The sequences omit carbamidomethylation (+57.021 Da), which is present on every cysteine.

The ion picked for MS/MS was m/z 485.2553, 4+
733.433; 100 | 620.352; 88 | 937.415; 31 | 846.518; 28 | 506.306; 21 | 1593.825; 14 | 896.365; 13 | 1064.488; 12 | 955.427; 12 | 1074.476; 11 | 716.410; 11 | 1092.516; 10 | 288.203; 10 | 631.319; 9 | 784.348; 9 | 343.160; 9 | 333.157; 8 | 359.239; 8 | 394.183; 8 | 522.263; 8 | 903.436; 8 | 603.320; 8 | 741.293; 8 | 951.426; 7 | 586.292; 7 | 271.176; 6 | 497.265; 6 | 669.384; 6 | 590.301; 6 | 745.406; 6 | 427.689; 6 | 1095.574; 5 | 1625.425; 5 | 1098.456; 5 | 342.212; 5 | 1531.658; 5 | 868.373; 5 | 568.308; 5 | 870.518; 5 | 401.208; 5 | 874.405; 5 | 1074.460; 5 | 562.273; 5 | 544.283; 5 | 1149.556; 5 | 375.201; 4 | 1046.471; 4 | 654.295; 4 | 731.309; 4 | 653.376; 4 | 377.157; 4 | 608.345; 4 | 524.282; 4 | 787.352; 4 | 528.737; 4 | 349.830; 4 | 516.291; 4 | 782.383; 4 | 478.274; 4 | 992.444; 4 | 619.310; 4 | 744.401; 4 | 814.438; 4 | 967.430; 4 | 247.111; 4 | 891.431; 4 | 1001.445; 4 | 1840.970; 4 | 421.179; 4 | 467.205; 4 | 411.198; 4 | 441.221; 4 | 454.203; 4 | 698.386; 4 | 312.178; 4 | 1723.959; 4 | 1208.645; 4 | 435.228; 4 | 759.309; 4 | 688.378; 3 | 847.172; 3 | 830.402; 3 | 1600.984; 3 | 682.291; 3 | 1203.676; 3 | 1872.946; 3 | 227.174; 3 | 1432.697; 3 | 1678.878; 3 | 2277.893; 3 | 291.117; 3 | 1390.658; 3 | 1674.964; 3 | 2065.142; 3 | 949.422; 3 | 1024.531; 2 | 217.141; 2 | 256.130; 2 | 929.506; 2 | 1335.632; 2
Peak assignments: y2 at 288.20; y3 at 359.24; y4 at 506.31; y5 at 620.35; y6 at 733.43; y7 at 846.52; y16 at 1840.97; b6 at 682.29; b8 2+ at 427.69; b9 at 955.43; b13 at 1432.70; y2-NH3 at 271.18; y3-NH3 at 342.21; y5-NH3 at 603.32; y6-NH3 at 716.41; y12-H2O 2+ at 688.38; y13-H2O 2+ at 745.41; b9-CH4SO at 891.43; b9-H2O at 937.42; b10-H2O at 1074.48; internal IL at 227.17; internal VM(ox) at 247.11; internal NFA at 333.16; internal LNF at 375.20; internal HTAT at 411.20; internal HILN at 478.27
ID: PVM(ox)SNHTATHILNFALR (good, 95%)
PTMs: oxidation on M3 | Mass error: -1.1 ppm | Intensity explained: 52% | From protein: Alanine--tRNA ligase, cytoplasmic (Aars1, Q8BGQ7) | Protein positions: 600-616 | Taxon: Mus musculus | Measured neutral mass: 1936.992 Da

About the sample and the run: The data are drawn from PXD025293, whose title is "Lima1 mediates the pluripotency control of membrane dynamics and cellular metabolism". Material from Mus musculus was analysed. The protease used was trypsin. Instrument: timsTOF Pro. Charge deconvolution was applied to those fragments whose charge was readable.